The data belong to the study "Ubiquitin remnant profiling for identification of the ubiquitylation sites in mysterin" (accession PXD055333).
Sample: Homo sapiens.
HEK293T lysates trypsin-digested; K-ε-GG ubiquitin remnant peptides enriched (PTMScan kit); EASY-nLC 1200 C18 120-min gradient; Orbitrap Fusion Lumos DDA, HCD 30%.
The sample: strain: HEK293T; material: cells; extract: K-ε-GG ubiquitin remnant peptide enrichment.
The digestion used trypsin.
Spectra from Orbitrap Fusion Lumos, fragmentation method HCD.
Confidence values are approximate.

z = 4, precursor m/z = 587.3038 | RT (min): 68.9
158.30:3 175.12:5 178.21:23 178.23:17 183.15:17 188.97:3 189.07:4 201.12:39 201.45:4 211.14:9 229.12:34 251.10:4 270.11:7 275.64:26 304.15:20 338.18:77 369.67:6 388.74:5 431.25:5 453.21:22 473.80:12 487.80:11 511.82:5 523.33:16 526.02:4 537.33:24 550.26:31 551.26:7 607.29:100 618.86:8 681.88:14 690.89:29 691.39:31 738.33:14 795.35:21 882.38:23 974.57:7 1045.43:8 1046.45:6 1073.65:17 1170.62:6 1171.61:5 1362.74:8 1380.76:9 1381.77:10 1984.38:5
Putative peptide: VEPITK(gg)HIGLVYSGMGPDYR
ID confidence: very high, 99%
Backbone bonds with an ion: 10 of 19
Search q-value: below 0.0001
Taxon: Homo sapiens
Stretches of unproven order: V1-E2, P3-V11
Peak labels: 175.12 = y(1), 183.15 = internal PI-CO, 189.07 = internal GM, 201.12 = a(2), 211.14 = internal PI, 229.12 = b(2), 251.10 = internal YS, 270.11 = internal GPD, 275.64 = y(4)++, 304.15 = y(5)++, 338.18 = y(2), 369.67 = y(6)++, 453.21 = y(3), 550.26 = y(4), 607.29 = y(5), 691.39 = internal PITK(gg)H, 738.33 = y(6), 795.35 = y(7), 882.38 = y(8), 1045.43 = y(9)